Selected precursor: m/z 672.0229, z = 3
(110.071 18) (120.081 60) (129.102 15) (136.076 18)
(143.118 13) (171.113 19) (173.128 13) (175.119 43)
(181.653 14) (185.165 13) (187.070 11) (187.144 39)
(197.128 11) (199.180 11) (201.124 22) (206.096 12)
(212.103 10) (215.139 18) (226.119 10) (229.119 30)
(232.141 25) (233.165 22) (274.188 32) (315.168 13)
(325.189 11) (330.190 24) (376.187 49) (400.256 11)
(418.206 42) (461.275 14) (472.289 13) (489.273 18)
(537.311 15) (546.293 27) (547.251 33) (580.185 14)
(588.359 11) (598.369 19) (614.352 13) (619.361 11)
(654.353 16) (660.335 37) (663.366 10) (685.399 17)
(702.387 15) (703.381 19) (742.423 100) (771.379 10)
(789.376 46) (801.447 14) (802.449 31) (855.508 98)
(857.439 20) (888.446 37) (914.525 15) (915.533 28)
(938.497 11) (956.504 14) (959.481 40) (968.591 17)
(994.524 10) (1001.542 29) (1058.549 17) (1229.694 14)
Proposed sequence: TIAQTVGEGVVAVELEGEGR
Est. probability: 0.99
Calculated mass: 2013.0378 Da | Error: +4.5 ppm | Matched intensity: 31% | Backbone bonds with an ion: 12 of 19 | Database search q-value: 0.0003 | Source protein: Phenolphthiocerol/phthiocerol polyketide synthase subunit E (ppsE, P9WQE1) | Protein positions: 1279-1298 | Species: Mycobacterium tuberculosis | Precursor neutral mass: 2013.047 Da | Order not shown by the fragments: T1-I2, A3-V6, G7-G9, G17-E18
Annotation:
- y1, 175.119
- a2, 187.144
- b2-H2O, 197.128
- b2, 215.139
- y2, 232.141
- y4, 418.206
- y5, 547.251
- b6, 614.352
- b7-NH3, 654.353
- y6, 660.335
- y7, 789.376
- b9, 857.439
- y8, 888.446
- b10-H2O, 938.497
- b10, 956.504
- y9, 959.481
- y10, 1058.549

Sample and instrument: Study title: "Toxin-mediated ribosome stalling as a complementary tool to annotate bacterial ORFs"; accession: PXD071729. Taxonomy: Mycobacterium tuberculosis H37Rv. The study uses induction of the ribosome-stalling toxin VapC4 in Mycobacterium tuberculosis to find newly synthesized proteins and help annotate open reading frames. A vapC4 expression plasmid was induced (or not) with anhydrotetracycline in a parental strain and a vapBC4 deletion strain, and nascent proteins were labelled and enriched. Protease used: trypsin. Measurements were performed with Orbitrap Eclipse as the instrument.